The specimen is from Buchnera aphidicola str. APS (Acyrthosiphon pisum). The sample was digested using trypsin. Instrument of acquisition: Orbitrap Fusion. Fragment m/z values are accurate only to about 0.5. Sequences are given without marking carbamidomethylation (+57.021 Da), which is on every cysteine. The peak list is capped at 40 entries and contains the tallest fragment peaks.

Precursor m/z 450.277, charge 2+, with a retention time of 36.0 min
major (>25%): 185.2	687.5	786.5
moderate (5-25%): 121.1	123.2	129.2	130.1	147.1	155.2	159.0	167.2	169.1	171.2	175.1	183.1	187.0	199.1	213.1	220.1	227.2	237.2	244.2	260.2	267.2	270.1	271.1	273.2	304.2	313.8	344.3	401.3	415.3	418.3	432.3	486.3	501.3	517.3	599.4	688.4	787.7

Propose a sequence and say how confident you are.
1) IVGLVGWR (prob. 99%)

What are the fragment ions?
159.0  immonium W
175.1  y1
185.2  a2
213.1  b2
270.1  b3
401.3  y3-17
418.3  y3
517.3  y4
687.5  y6
688.4  y6 iso1
786.5  y7
787.7  y7 iso1

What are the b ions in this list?
b2 and b3.

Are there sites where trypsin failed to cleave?
Missed cleavages: none.